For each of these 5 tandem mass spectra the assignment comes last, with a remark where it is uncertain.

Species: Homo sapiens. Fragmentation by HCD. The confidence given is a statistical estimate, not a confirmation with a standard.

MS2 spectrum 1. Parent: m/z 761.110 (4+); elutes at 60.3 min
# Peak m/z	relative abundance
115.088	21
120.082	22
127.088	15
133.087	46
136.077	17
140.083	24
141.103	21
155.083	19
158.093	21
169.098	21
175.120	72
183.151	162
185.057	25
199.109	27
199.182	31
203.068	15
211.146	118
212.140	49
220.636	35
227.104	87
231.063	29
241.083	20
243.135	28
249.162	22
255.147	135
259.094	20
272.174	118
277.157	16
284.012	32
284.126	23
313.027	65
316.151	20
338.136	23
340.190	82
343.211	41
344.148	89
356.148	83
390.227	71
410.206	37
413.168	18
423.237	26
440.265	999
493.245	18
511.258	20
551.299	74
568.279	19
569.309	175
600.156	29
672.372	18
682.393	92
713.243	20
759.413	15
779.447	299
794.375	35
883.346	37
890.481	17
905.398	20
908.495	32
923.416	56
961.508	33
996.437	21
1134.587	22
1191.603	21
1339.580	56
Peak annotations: y1 (175.120), y2 (272.174), y3 (343.211), y4 (440.265), y4++ (220.636), y5 (569.309), y6 (682.393), y7 (779.447), y7++ (390.227), y8 (908.495), y10 (1134.587), y11 (1191.603), y1-NH3 (158.093), y2-NH3 (255.147), y4-NH3 (423.237), y5-H2O (551.299), y8-H2O (890.481), internal GP-CO (127.088), internal PA-CO (141.103), internal GP (155.083), internal PA (169.098), internal PL-CO (183.151), internal PE-CO (199.109), internal PL (211.146), internal PE (227.104), internal EE-H2O (241.083), internal LE (243.135), internal EE (259.094), internal GPE (284.126), internal PEE-H2O (338.136), internal EPL (340.190), internal PEE (356.148), internal PPSQ (410.206), internal GPEE (413.168), internal PPSQT (511.258), internal PPSQTG (568.279)
Best candidate: DLLGLLHC(cam)EEC(cam)PPSQTGPEEPLEPAPR
Confidence: 90%
Order taken from the database: D1-T16, P18-E19

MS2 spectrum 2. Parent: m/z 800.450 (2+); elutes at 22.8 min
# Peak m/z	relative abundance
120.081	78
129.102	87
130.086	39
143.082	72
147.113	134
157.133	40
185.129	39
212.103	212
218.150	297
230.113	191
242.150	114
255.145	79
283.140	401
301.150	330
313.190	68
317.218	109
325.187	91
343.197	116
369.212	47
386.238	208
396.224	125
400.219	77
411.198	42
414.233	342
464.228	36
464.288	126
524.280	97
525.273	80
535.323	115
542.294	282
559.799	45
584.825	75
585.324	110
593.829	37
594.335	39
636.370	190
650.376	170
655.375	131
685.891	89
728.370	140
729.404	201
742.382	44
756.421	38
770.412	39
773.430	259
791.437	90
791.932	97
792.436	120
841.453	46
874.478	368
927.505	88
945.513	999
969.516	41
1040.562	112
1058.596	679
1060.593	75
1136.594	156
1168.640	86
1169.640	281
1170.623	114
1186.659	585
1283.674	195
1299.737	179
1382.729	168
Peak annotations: y1 (147.113), y2 (218.150), y3 (317.218), y4 (464.288), y5 (535.323), y6 (636.370), y7 (773.430), y8 (874.478), y9 (945.513), y10 (1058.596), y11 (1186.659), y11++ (593.829), y12 (1299.737), y12++ (650.376), y13++ (685.891), y14++ (729.404), b2 (143.082), b3 (230.113), b4 (301.150), b5 (414.233), b6 (542.294), b7 (655.375), b12 (1136.594), b13 (1283.674), b14 (1382.729), y1-H2O (129.102), y1-NH3 (130.086), y9-H2O (927.505), y11-H2O (1168.640), y11-NH3 (1169.640), y11-H2O++ (584.825), y11-NH3++ (585.324), y15-NH3++ (756.421), b3-H2O (212.103), b4-H2O (283.140), b5-H2O (396.224), b6-H2O (524.280), b6-NH3 (525.273), b12-H2O++ (559.799), a5 (386.238), precursor-H2O++ (791.437), precursor-NH3++ (791.932), internal AL-CO (157.133), internal AL (185.129), internal LQ (242.150), internal ASAL (343.197), internal SALQ (400.219), internal ATHT (411.198), immonium F (120.081), y11++ 13C (594.335), precursor-NH3++ 13C (792.436)
Best candidate: AASALQIATHTAFVAK
Confidence: 99%
Order taken from the database: none

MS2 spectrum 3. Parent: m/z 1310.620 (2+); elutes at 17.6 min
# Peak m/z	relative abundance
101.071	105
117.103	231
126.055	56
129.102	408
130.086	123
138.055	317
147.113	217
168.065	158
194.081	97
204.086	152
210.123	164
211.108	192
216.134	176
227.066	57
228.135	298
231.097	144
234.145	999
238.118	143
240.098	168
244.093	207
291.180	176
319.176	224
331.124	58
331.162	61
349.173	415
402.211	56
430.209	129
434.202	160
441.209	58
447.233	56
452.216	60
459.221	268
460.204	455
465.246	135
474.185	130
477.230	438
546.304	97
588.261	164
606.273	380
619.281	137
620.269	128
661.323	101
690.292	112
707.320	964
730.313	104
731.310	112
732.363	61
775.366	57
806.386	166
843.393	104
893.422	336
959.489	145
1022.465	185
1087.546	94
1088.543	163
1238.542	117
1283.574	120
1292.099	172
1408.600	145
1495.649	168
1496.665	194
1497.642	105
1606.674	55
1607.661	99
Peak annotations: y1 (147.113), y2 (234.145), y3 (349.173), y4 (477.230), y5 (606.273), y6 (707.320), y7 (806.386), y8 (893.422), y9 (1022.465), y11++ (619.281), y14 (1495.649), y1-H2O (129.102), y1-NH3 (130.086), y2-H2O (216.134), y3-H2O (331.162), y4-H2O (459.221), y4-NH3 (460.204), y5-H2O (588.261), y6-NH3 (690.292), y15-NH3 (1606.674), internal TE (231.097), internal QD (244.093), internal QDS (331.124), internal TEQD (474.185), immonium Q (101.071), y14 13C (1496.665)
Best candidate: (ac)-QWKVDNALQSGNSQESVTEQDSK
Confidence: 90%
Order taken from the database: Q1-Q9, S10-N12, S13-Q14

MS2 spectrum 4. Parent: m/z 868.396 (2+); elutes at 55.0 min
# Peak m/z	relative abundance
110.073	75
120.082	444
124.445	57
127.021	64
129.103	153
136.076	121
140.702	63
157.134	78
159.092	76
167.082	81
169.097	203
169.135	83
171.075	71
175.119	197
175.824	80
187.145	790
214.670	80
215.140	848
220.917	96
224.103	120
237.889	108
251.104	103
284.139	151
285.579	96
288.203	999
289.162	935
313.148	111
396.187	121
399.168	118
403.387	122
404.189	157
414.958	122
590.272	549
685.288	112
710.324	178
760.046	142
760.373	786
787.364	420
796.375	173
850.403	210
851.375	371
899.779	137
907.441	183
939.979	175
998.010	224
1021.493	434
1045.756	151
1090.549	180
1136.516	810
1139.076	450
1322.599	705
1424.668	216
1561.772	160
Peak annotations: y1 (175.119), y2 (289.162), y3 (404.189), y4 (590.272), y6 (760.373), y7 (907.441), y8 (1021.493), y9 (1136.516), y10 (1322.599), y13++ (796.375), b4 (313.148), y13-H2O++ (787.364), b3-H2O (224.103), b5-H2O (396.187), internal PA (169.097), immonium F (120.082), immonium W (159.092)
Best candidate: GSPATWDNFGIWDNR
Confidence: 99%
Order taken from the database: G1-S2, P3-A4, G10-I11

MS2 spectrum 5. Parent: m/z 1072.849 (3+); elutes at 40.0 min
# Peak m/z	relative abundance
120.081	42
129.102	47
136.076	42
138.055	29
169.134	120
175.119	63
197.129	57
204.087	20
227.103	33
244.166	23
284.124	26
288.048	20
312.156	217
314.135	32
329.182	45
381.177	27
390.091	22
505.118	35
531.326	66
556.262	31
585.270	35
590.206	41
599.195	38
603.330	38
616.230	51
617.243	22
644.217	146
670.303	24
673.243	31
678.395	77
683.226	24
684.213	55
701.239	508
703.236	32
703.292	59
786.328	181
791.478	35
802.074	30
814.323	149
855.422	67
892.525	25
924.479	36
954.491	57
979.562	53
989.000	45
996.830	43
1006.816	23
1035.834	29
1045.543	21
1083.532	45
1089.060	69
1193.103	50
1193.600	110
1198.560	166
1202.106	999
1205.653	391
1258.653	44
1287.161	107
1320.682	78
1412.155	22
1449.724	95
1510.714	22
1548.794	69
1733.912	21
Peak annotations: y1 (175.119), y5 (531.326), y6 (678.395), y7 (791.478), y8 (892.525), y9 (979.562), y11 (1205.653), y11++ (603.330), y12 (1320.682), y13 (1449.724), y14 (1548.794), y16 (1733.912), y17++ (924.479), y18++ (989.000), y19++ (1045.543), y20++ (1089.060), y22++ (1202.106), y23++ (1258.653), y24++ (1287.161), y22-H2O++ (1193.103), y22-NH3++ (1193.600), internal PV-CO (169.134), internal PV (197.129), internal PE (227.103), internal PVD (312.156), internal PES (314.135), internal PESIE (556.262), internal PESIEN (670.303), immonium F (120.081)
Best candidate: (carb)-Q(deam)PVDC(cam)GIPESIENGKVEDPESTLFGSVIR
Confidence: 65%
Lower-ranked matches: (carb)-QPVDC(cam)GIPESIENGKVEDPESTLFGSVIR picked at isotope +1 (confidence 30%)
The extra dalton could be deamidation or an isotope peak.